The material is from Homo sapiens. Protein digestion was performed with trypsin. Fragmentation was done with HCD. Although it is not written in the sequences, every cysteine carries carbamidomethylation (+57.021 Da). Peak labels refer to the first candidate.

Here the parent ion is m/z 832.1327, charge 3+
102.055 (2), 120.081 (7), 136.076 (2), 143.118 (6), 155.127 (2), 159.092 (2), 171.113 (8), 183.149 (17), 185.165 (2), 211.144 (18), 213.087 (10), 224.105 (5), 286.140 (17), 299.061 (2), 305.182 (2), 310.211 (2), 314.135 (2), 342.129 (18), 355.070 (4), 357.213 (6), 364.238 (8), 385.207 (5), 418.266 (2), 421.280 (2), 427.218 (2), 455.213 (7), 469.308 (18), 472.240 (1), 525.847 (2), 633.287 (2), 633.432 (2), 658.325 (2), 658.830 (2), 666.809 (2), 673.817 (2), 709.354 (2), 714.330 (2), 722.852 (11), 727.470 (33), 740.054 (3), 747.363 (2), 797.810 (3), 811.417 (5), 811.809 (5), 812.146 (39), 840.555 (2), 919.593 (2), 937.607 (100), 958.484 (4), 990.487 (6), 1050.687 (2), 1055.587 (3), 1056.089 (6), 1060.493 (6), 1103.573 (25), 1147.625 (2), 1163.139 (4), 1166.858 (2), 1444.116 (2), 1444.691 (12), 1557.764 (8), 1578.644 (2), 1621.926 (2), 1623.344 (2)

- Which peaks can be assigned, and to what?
  305.182 is y3 | 418.266 is y4 | 727.470 is y7 | 364.238 is y7++ | 840.555 is y8 | 937.607 is y9 | 469.308 is y9++ | 1050.687 is y10 | 525.847 is y10++ | 1055.587 is y19++ | 171.113 is b2 | 286.140 is b3 | 385.207 is b4 | 472.240 is b5 | 747.363 is b7 | 990.487 is b9 | 1103.573 is b10 | 658.325 is b12++ | 1444.691 is b13 | 722.852 is b13++ | 1557.764 is b14 | 919.593 is y9-H2O | 714.330 is b13-NH3++ | 143.118 is a2 | 357.213 is a4 | 183.149 is internal-LP-CO | 211.144 is internal-LP | 213.087 is internal-PD | 310.211 is internal-PLV | 342.129 is internal-PDE | 421.280 is internal-IPLP | 455.213 is internal-LPDE | 633.432 is internal-PLPLVI | 102.055 is imm(E) | 120.081 is imm(F) | 658.830 is b12++ isotope | 1056.089 is y19++ isotope

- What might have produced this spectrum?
  VADVSQFKDLPDEIPLPLVIGTK, 99%

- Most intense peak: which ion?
  The ion y9 gives the peak at m/z 937.607; it corresponds to the last 9 residues (PLPLVIGTK), charge 1+.